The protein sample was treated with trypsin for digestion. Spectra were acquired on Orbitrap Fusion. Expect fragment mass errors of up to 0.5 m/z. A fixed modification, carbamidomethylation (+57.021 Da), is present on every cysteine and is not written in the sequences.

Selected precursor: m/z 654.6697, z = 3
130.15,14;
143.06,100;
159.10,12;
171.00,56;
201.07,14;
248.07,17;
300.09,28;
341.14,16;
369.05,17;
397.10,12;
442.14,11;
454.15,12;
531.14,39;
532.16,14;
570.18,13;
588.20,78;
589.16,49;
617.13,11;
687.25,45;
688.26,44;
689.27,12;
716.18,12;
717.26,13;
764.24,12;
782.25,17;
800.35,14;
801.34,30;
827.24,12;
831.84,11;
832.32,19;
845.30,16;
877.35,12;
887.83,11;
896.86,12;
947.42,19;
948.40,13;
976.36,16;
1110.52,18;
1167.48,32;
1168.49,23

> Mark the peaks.
a2 at 143.06; W immonium at 159.10; b2 at 171.00; y2 at 248.07; b3 at 300.09; y4 at 531.14; y4 13C at 532.16; y5-H2O or b6-NH3 at 570.18; y5 at 588.20; y6 at 687.25; b14(2+) at 716.18; y14(2+) at 782.25; y7 at 800.35; y15(2+) at 832.32; y16-NH3(2+) or y16-H2O(2+) at 887.83; y16(2+) at 896.86; y8 at 947.42; y8 13C at 948.40; y9 at 1110.52; y10 at 1167.48; y10 13C at 1168.49

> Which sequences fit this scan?
GLEVGMAHGYFIVGPWTK
Probability correct: 99%

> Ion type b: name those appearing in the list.
b2, b3 and b14.

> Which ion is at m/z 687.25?
The signal at m/z 687.25 corresponds to y6, namely the last 6 residues (VGPWTK), charge 1+.

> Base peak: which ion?
That peak, m/z 143.06, is a2: the first 2 residues (GL), charge 1+, minus CO.

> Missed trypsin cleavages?
No missed sites.